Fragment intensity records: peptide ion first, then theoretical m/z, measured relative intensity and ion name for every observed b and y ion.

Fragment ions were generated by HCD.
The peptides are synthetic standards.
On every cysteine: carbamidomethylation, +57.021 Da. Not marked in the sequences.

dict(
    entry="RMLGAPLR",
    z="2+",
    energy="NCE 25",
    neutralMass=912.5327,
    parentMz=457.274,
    mz_array=[175.119, 265.149, 288.149, 313.676, 385.256, 401.233, 456.293, 458.254, 513.314, 529.292, 626.344, 626.398, 739.428, 757.439],
    intensity_array=[999, 20, 30, 200, 70, 60, 30, 30, 110, 699, 20, 230, 829, 519],
    assignment=["y1", "b5^2+", "b2", "b6^2+", "y3", "b3", "y4", "b4", "y5", "b5", "b6", "y6", "b7", "y7"]
)

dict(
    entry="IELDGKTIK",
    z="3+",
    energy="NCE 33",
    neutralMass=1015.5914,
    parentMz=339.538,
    mz_array=[147.113, 243.134, 245.173, 260.197, 273.684, 331.198, 361.245, 387.740, 452.261, 489.340, 546.361, 656.361, 661.388, 774.472],
    intensity_array=[629, 170, 20, 200, 150, 180, 300, 40, 30, 70, 330, 60, 999, 50],
    assignment=["y1", "b2", "y4^2+", "y2", "y5^2+", "y6^2+", "y3", "y7^2+", "y8^2+", "y4", "y5", "b6", "y6", "y7"]
)

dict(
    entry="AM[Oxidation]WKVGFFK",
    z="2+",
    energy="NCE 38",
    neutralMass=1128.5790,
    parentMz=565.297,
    mz_array=[147.113, 219.080, 294.181, 363.221, 405.159, 441.250, 456.261, 498.271, 529.778, 597.340, 632.323, 689.344, 725.434, 836.412, 911.514],
    intensity_array=[819, 480, 739, 30, 110, 200, 70, 849, 90, 999, 40, 50, 719, 40, 519],
    assignment=["y1", "b2", "y2", "y6^2+", "b3", "y3", "y7^2+", "y4", "y8^2+", "y5", "b5", "b6", "y6", "b7", "y7"]
)

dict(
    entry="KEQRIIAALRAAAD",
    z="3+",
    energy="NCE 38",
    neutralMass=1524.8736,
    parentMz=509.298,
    mz_array=[134.045, 205.082, 258.145, 271.656, 328.198, 384.740, 386.203, 420.259, 455.777, 503.257, 542.305, 570.846, 590.370, 616.341, 634.875, 655.389, 661.407, 687.378, 696.925, 699.397, 758.416, 768.473, 871.500, 984.584],
    intensity_array=[190, 60, 10, 80, 40, 30, 10, 20, 20, 30, 30, 30, 20, 100, 509, 30, 30, 200, 20, 999, 350, 10, 100, 50],
    assignment=["y1", "y2", "b2", "b4^2+", "b5^2+", "b6^2+", "b3", "b7^2+", "b8^2+", "y5", "b4", "y11^2+", "b10^2+", "y6", "y12^2+", "b5", "b12^2+", "y7", "b13^2+", "y13^2+", "y8", "b6", "y9", "y10"]
)

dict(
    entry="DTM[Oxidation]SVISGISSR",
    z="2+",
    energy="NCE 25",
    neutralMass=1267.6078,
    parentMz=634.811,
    mz_array=[175.119, 217.082, 262.151, 349.183, 364.117, 451.149, 462.267, 519.289, 526.774, 550.218, 577.298, 606.321, 663.302, 719.405, 750.334, 818.473, 905.505, 920.439, 1052.541],
    intensity_array=[20, 20, 20, 130, 90, 100, 20, 200, 120, 100, 30, 509, 60, 999, 20, 160, 300, 20, 40],
    assignment=["y1", "b2", "y2", "y3", "b3", "b4", "y4", "y5", "y10^2+", "b5", "y11^2+", "y6", "b6", "y7", "b7", "y8", "y9", "b9", "y10"]
)

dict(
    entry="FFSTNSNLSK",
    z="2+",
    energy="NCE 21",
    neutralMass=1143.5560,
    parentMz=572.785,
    mz_array=[147.113, 234.145, 295.144, 347.229, 382.176, 425.717, 461.272, 499.251, 548.304, 597.267, 662.347, 763.394, 850.427, 911.426, 997.495],
    intensity_array=[20, 70, 589, 10, 80, 30, 20, 80, 50, 10, 70, 110, 999, 10, 70],
    assignment=["y1", "y2", "b2", "y3", "b3", "y8^2+", "y4", "y9^2+", "y5", "b5", "y6", "y7", "y8", "b8", "y9"]
)

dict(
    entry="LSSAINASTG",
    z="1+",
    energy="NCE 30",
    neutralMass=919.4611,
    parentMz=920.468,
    mz_array=[201.123, 264.119, 288.155, 359.193, 472.277, 586.320, 657.357],
    intensity_array=[468, 149, 319, 999, 276, 170, 659],
    assignment=["b2", "y3", "b3", "b4", "b5", "b6", "b7"]
)

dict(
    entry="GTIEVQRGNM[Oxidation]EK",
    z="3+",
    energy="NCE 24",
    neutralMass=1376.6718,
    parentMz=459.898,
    mz_array=[159.076, 375.682, 401.203, 439.711, 489.245, 553.767, 610.309],
    intensity_array=[100, 10, 20, 60, 270, 919, 999],
    assignment=["b2", "y6^2+", "b4", "y7^2+", "y8^2+", "y9^2+", "y10^2+"]
)